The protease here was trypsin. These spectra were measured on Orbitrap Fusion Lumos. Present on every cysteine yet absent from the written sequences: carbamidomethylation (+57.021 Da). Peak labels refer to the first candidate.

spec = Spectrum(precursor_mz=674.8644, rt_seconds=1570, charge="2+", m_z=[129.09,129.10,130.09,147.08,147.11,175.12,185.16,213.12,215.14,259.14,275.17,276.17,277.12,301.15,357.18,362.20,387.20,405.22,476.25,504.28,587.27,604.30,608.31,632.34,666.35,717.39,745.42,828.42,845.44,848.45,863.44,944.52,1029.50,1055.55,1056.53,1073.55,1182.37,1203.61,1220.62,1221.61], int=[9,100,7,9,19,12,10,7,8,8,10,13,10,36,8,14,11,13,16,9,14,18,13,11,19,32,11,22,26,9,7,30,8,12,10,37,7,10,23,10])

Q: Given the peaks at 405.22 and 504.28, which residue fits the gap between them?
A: The observed gap, 99.06, agrees with the residue mass of valine (V), 99.07.

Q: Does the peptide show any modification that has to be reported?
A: No, there is none to report.

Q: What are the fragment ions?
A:
| m/z | ion |
|---|---|
| 147.11 | y1 +K |
| 275.17 | y2 +Q |
| 362.20 | y3 +S |
| 476.25 | y4 +N |
| 604.30 | y5 +Q |
| 717.39 | y6 +L |
| 845.44 | y7 +Q |
| 944.52 | y8 +V |
| 1073.55 | y9 +E |
| 1220.62 | y10 +F |
| 276.17 | b2 +KF |
| 405.22 | b3 +E |
| 504.28 | b4 +V |
| 632.34 | b5 +Q |
| 745.42 | b6 +L |
| 129.10 | y1-H2O |
| 130.09 | y1-NH3 |
| 587.27 | y5-NH3 |
| 828.42 | y7-NH3 |
| 1055.55 | y9-H2O |
| 1203.61 | y10-NH3 |
| 259.14 | b2-NH3 |
| 387.20 | b3-H2O |
| 1056.53 | b9-H2O |
| 666.35 | precursor-NH3(2+) |
| 277.12 | int. FE |
| 357.18 | int. EVQ |

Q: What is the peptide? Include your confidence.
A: KFEVQLQNSQK
Estimated probability: 99%

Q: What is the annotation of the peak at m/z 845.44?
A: Ion: y7. m/z: 845.44. Corresponds to the last 7 residues (QLQNSQK), charge 1+.

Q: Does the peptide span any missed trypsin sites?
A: Yes, 1; the enzyme did not cut after K1.